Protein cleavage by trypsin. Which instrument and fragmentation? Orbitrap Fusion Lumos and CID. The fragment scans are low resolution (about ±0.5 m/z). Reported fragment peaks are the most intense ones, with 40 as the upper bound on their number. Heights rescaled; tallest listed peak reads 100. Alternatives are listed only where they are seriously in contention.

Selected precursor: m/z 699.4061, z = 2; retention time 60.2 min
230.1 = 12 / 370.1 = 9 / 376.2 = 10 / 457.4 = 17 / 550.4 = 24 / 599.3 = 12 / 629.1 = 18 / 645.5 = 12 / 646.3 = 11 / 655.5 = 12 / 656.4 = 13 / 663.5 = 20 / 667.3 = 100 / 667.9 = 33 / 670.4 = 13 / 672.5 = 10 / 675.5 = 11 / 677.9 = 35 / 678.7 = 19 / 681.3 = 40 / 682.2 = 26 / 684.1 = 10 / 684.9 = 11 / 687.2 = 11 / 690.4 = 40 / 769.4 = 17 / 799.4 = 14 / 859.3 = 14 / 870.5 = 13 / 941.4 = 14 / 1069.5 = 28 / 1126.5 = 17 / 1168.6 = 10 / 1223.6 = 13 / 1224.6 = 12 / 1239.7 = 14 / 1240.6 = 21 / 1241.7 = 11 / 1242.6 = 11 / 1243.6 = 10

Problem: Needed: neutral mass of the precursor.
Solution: Subtract 1.00728 from the m/z and multiply the result by 2: 1396.798 Da.

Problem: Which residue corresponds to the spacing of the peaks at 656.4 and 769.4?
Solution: They sit 113.0 apart, and that matches leucine or isoleucine (L/I) (residue mass 113.1).

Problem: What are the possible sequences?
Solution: [+229.1629]-VQAAGLGTQAPR
ID confidence: 0.99
Other candidates: none in contention

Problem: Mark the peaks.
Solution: 799.4 y8; 870.5 y9; 941.4 y10; 1069.5 y11; 457.4 b2; 599.3 b4; 656.4 b5; 769.4 b6; 1126.5 b10; 1223.6 b11; 690.4 p-H2O 2+; 1224.6 b11 13C

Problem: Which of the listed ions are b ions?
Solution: b2, b4, b5, b6, b10 and b11.

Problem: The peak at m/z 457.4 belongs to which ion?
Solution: mz=457.4; ion=b2; description=the first 2 residues (VQ), charge 1+

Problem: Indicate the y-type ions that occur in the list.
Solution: y8, y9, y10 and y11.